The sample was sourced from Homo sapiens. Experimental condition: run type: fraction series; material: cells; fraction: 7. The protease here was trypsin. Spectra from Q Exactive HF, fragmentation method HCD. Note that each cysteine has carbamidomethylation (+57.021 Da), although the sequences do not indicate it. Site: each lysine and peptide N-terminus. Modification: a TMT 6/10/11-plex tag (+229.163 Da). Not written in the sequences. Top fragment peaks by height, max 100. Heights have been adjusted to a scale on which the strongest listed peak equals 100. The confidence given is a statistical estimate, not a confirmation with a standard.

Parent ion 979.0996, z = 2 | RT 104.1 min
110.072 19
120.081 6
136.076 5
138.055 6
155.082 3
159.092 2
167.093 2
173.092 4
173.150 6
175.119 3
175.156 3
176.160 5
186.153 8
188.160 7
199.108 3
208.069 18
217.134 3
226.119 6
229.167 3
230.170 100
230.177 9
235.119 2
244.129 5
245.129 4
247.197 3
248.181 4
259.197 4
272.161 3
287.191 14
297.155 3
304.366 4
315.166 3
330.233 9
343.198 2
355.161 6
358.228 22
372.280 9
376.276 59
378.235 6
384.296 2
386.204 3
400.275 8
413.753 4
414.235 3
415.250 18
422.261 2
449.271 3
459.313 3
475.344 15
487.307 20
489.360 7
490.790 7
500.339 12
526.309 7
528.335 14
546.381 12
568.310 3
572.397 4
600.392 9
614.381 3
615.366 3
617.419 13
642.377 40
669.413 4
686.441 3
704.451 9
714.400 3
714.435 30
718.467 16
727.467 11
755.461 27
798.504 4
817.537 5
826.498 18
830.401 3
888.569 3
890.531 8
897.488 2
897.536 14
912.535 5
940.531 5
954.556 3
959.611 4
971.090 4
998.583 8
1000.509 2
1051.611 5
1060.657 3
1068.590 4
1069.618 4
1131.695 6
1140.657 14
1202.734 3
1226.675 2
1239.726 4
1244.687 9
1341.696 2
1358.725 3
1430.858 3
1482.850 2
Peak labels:
mz,ion
376.276,y1
475.344,y2
546.381,y3
617.419,y4
718.467,y5
817.537,y6
888.569,y7
959.611,y8
1060.657,y9
1131.695,y10
1202.734,y11
358.228,b1
415.250,b2
528.335,b3
642.377,b4
755.461,b5
826.498,b6
897.536,b7
998.583,b8
1069.618,b9
1140.657,b10
1239.726,b11
1482.850,b14
600.392,y4-NH3
1051.611,b9-H2O
330.233,a1
500.339,a3
614.381,a4
727.467,a5
798.504,a6
155.082,internal-AT-H2O
173.092,internal-AT
226.119,internal-AAT-H2O
244.129,internal-AAT
272.161,internal-AVT
315.166,internal-AATA
343.198,internal-TAAV
230.170,cleaved tag
Possible identities:
- QGLNLAATAAVTAAVK [99%]
Chemical formula: C81[13C]8H155N21[15N]2O25
Calculated monoisotopic mass: 1956.1774 Da
Error: +3.7 ppm
Intensity explained: 59%
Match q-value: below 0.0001
Protein: Receptor expression-enhancing protein 3 (REEP3, Q6NUK4)
Order not shown by the fragments: none